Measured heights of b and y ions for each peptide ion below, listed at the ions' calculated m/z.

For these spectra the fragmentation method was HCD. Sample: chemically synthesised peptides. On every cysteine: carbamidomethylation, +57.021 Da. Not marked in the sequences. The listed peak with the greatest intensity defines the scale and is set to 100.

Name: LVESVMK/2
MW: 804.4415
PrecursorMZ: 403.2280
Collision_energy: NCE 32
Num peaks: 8
147.113 54 y1+
213.160 28 b2+
278.153 91 y2+
342.202 1 b3+
377.222 19 y3+
464.254 34 y4+
593.296 100 y5+
692.365 51 y6+

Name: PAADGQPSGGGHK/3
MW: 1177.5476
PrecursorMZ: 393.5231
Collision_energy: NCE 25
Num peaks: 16
147.113 7 y1+
169.097 12 b2+
228.122 5 y5++
240.134 14 b3+
284.172 2 y2+
320.164 100 y7++
341.193 2 y3+
355.161 30 b4+
384.193 4 y8++
398.215 7 y4+
412.183 16 b5+
455.236 49 y5+
505.736 4 y11++
540.241 38 b6+
542.268 45 y6+
639.321 92 y7+

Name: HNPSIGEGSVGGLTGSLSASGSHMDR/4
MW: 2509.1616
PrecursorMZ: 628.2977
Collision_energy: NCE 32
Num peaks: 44
175.119 38 y1+
252.109 43 b2+
290.146 10 y2+
303.653 4 b6++
368.175 13 b7++
395.169 5 y7++
396.685 13 b8++
421.186 11 y3+
430.688 6 y8++
436.194 17 b4+
440.201 11 b9++
474.204 21 y9++
489.736 2 b10++
518.246 11 b11++
530.746 12 y10++
546.757 5 b12++
549.278 39 b5+
558.245 11 y4+
574.262 20 y11++
602.772 55 y12++
606.299 30 b6+
645.277 10 y5+
653.296 83 y13++
682.334 4 b15++
692.332 3 y22+++
702.299 31 y6+
709.838 11 y14++
725.850 4 b16++
735.342 25 b7+
738.349 31 y15++
766.860 100 y16++
789.331 53 y7+
792.363 24 b8+
816.394 11 y17++
860.368 46 y8+
879.396 49 b9+
888.421 10 y19++
947.400 80 y9+
978.464 7 b10+
1060.484 22 y10+
1092.507 13 b12+
1147.516 8 y11+
1204.537 24 y12+
1305.585 10 y13+

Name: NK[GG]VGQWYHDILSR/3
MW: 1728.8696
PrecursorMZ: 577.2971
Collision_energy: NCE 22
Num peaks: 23
175.119 1 y1+
357.188 30 b2+
370.706 4 y6++
375.235 1 y3+
452.238 2 y7++
456.257 17 b3+
488.319 2 y4+
545.277 5 y8++
564.273 4 b8++
603.346 6 y5+
609.307 4 y9++
621.786 2 b9++
637.817 62 y10++
641.337 2 b5+
678.328 1 b10++
687.352 100 y11++
740.405 5 y6+
778.386 1 b12++
808.421 5 y12++
827.416 2 b6+
903.468 2 y7+
990.479 1 b7+
1089.548 1 y8+

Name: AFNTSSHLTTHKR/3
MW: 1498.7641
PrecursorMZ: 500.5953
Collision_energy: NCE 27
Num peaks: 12
175.119 3 y1+
219.113 15 b2+
333.156 2 b3+
446.759 2 y7++
490.275 4 y8++
533.791 13 y9++
541.320 2 y4+
584.315 23 y10++
641.337 100 y11++
714.871 8 y12++
755.452 2 y6+
892.511 1 y7+

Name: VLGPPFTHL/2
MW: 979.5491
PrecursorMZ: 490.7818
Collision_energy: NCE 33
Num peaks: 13
132.102 2 y1+
213.160 33 b2+
269.161 41 y2+
270.181 7 b3+
307.668 6 y5++
356.195 46 y6++
370.208 23 y3+
384.706 3 y7++
517.277 7 y4+
614.330 74 y5+
711.382 41 y6+
768.404 100 y7+
881.488 14 y8+

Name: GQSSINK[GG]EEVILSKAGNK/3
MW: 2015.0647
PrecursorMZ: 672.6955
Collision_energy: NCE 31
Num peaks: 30
147.113 10 y1+
186.087 69 b2+
261.156 9 y2+
273.119 16 b3+
302.674 3 y6++
318.177 11 y3+
359.216 16 y7++
360.151 2 b4+
389.214 25 y4+
415.758 17 y8++
465.293 8 y9++
473.235 5 b5+
517.309 19 y5+
529.814 3 y10++
544.254 10 b9++
593.789 8 b10++
604.341 83 y6+
715.404 20 y12++
717.425 100 y7+
772.426 47 y13++
828.968 19 y14++
830.509 65 y8+
872.484 34 y15++
916.000 99 y16++
929.578 23 y9+
958.459 5 b8+
1058.620 16 y10+
1087.501 13 b9+
1186.570 13 b10+
1187.663 18 y11+

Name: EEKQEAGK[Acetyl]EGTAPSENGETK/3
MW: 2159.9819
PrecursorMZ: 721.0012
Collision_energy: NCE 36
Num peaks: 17
147.113 3 y1+
248.160 13 y2+
259.092 2 b2+
431.201 36 y8++
434.225 11 y4+
515.246 6 b4+
548.267 16 y5+
644.289 3 b5+
677.310 12 y6+
715.326 4 b6+
764.342 22 y7+
772.347 8 b7+
861.395 100 y8+
932.432 20 y9+
1033.480 3 y10+
1090.501 13 y11+
1219.544 6 y12+